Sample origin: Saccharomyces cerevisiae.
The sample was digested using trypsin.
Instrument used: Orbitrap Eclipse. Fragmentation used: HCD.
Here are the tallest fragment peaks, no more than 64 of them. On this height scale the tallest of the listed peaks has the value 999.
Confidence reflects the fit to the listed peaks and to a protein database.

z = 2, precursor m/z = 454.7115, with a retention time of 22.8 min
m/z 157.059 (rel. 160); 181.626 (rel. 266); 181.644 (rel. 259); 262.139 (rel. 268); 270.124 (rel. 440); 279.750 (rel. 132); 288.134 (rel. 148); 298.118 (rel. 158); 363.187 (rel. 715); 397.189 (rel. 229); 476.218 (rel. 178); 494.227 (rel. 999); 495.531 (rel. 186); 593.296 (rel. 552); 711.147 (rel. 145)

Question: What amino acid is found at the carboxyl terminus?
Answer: K, lysine.

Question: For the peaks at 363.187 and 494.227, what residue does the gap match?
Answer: The spacing comes out at 131.040. That corresponds to methionine (M), residue mass 131.040.

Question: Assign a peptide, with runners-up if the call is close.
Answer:
1) EWVMTDK, near certain, 99%

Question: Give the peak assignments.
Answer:
* 262.139 = y2
* 363.187 = y3
* 494.227 = y4
* 593.296 = y5
* 476.218 = y4-H2O
* 298.118 = b2-H2O
* 397.189 = b3-H2O
* 288.134 = a2

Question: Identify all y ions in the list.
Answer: y2, y3, y4 and y5.

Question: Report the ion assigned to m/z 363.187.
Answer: The signal at m/z 363.187 is annotated y3: the last 3 residues (TDK), charge 1+.

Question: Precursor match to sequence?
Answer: From the calculated m/z, 454.7128, an error of -2.8 ppm follows.